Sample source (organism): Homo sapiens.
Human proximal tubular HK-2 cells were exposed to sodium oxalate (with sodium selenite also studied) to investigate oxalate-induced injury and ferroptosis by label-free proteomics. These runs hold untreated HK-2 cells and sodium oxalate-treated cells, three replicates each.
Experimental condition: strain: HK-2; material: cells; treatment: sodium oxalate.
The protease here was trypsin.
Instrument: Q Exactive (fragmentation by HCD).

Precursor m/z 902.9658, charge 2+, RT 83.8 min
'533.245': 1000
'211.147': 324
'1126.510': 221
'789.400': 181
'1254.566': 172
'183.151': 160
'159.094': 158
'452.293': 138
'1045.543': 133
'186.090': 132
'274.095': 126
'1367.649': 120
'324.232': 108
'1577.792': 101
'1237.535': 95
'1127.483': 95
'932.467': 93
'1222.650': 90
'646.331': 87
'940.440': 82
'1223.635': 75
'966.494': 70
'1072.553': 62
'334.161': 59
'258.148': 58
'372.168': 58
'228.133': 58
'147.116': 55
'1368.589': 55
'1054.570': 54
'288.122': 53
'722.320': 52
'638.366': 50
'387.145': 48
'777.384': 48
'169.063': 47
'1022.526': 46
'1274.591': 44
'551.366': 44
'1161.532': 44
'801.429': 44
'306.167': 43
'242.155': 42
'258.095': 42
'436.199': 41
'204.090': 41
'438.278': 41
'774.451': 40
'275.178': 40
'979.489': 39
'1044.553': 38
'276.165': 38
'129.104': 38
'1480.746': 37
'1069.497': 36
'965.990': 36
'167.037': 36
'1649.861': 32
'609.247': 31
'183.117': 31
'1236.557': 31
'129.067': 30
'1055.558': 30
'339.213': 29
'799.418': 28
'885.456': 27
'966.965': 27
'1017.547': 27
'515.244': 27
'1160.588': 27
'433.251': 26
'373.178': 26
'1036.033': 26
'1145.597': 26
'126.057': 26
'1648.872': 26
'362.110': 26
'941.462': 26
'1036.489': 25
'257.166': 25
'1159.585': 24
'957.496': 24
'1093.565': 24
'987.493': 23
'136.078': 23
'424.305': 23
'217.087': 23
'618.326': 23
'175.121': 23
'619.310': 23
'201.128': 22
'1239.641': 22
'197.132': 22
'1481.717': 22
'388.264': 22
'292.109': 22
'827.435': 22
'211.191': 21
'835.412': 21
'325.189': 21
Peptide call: GAVPLIQGEYMIPC[Carbamidomethyl]EK [0.99]
Mods: carbamidomethylation on C14
Chemical formula: C80H129N19O24S2
Calculated monoisotopic mass: 1803.8899 Da
Backbone bonds with an ion: 13 of 15
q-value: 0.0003
Protein: Cathepsin D (CTSD, P07339)
Organism: Homo sapiens
Order taken from the database: G1-A2, C14-E15
Assignments: 147.116 y1, 436.199 y3, 533.245 y4, 646.331 y5, 777.384 y6, 940.440 y7, 1069.497 y8, 1126.510 y9, 1254.566 y10, 1367.649 y11, 1480.746 y12, 1577.792 y13, 789.400 y13++, 129.067 b2, 228.133 b3, 325.189 b4, 438.278 b5, 551.366 b6, 1159.585 b11, 129.104 y1-H2O, 258.148 y2-H2O, 1236.557 y10-H2O, 1237.535 y10-NH3, 324.232 internal PLI, 452.293 internal PLIQ, 136.078 Imm-Y, 1160.588 b11 M+1